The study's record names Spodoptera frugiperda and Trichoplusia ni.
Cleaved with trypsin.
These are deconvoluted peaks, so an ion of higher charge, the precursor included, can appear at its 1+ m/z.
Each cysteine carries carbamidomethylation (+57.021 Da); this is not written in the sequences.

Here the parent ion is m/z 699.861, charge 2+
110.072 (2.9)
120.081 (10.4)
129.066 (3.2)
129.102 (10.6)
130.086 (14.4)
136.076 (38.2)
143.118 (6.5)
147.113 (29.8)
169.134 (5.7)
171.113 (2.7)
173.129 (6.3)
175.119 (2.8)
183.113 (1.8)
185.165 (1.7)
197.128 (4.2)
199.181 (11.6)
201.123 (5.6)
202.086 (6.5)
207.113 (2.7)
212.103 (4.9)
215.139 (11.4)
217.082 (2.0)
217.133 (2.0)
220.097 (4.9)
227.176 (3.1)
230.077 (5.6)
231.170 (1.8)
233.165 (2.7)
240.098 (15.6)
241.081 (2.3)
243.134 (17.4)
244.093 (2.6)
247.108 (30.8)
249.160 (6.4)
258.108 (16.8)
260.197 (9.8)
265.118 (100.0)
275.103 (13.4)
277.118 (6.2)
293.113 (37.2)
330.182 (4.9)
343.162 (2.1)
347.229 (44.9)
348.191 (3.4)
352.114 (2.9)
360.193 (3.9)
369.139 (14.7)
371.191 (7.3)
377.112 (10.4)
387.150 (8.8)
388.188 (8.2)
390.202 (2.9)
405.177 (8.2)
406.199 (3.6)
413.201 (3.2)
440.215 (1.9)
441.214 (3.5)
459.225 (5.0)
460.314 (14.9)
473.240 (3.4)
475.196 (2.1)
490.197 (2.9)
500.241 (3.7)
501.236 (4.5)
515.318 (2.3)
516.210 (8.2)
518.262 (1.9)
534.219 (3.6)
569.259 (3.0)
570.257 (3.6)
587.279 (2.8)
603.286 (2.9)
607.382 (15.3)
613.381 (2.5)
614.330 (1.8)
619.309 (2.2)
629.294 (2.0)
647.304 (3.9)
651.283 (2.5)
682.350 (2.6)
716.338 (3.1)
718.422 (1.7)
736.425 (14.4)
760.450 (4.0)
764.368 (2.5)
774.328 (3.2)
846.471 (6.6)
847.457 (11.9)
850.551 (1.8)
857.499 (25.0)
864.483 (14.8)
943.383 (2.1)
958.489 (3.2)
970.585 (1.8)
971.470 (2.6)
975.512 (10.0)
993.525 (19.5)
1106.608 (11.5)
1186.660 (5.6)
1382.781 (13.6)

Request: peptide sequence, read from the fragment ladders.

The 2+ precursor ion, m/z 699.861, has neutral mass 1397.707 Da.

y ladder, starting at 19.018 for water plus a proton, read from the C-terminus:
y1 147.113: +128.095 = K
y2 260.197: +113.084 = L/I
y3 347.229: +87.032 = S
y4 460.314: +113.085 = L/I
y5 607.382: +147.068 = F
y6 736.425: +129.043 = E
y7 864.483: +128.058 = Q
y8 993.525: +129.042 = E
y9 1106.608: +113.083 = L/I
MH+ - last y ion: 292.11 = a gap (could be E + Y, in either order)

Take a proton (1.007) as the start and read the b series from the N-terminus:
b2 293.113: +292.106 = a gap (could be E + Y, in either order)
b3 406.199: +113.086 = L/I

Combined: <292.106>LEQEFLSLK. These steps give only the mass of each gap. Leu and Ile weigh the same, so both are written L.

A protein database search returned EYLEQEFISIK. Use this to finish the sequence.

292.106 Da is EY, whose residues add up to 292.106.
Total: 1397.708 Da calculated, 1397.707 Da from the precursor.

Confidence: 99%
Assignments: 120.08 (F immonium), 129.10 (y1-H2O), 130.09 (y1-NH3), 136.08 (Y immonium), 147.11 (y1), 173.13 (IS-CO internal), 183.11 (IS-H2O internal), 201.12 (IS internal), 215.14 (LE-CO internal), 240.10 (EQ-H2O internal), 243.13 (LE internal), 258.11 (EQ internal), 260.20 (y2), 265.12 (a2), 275.10 (b2-H2O), 277.12 (EF internal), 293.11 (b2), 330.18 (FIS-H2O internal), 347.23 (y3), 348.19 (FIS internal), 369.14 (EQE-H2O internal), 371.19 (LEQ internal), 387.15 (EQE internal), 388.19 (b3-H2O), 390.20 (EFI internal), 405.18 (QEF internal), 406.20 (b3), 460.31 (y4), 518.26 (QEFI internal), 534.22 (EQEF internal), 607.38 (y5), 736.43 (y6), 774.33 (b6-H2O), 846.47 (y7-H2O), 847.46 (y7-NH3), 864.48 (y7), 975.51 (y8-H2O), 993.53 (y8), 1106.61 (y9)